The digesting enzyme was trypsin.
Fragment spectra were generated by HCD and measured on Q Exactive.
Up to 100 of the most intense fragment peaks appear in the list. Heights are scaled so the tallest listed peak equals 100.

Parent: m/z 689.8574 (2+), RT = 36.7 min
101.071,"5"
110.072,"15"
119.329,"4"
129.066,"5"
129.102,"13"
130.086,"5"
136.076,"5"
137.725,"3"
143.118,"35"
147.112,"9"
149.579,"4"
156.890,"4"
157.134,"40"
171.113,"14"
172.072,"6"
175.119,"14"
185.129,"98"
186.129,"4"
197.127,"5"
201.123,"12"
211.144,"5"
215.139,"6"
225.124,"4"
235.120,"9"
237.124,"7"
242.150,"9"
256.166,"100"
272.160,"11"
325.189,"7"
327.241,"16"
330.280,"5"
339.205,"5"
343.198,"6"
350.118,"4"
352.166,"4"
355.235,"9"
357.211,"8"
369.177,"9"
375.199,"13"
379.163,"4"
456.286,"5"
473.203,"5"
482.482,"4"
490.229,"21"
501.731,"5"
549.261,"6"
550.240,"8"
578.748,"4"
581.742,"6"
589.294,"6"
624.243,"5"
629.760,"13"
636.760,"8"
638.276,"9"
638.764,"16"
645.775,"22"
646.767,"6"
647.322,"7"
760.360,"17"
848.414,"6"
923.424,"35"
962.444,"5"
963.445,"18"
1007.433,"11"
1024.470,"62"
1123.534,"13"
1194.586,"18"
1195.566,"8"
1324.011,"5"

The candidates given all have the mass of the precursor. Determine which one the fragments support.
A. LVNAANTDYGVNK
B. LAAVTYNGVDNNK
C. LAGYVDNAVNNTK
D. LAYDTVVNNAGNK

Selected: B, LAAVTYNGVDNNK. Matched b and y ions per candidate: 2 for A, 13 for B, 4 for C and 3 for D.

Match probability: 0.99
Fragment ions: 129.102: y1-H2O; 130.086: y1-NH3; 136.076: imm(Y); 143.118: int AV-CO; 147.112: y1; 157.134: a2; 171.113: int AV; 172.072: int NG; 185.129: b2; 201.123: int VT; 242.150: int AAV; 256.166: b3; 272.160: int AVT; 327.241: a4; 343.198: int AAVT; 355.235: b4; 375.199: y3; 379.163: int TYN; 456.286: b5; 473.203: y4-NH3; 490.229: y4; 589.294: y5; 760.360: y7; 923.424: y8; 1024.470: y9; 1123.534: y10; 1194.586: y11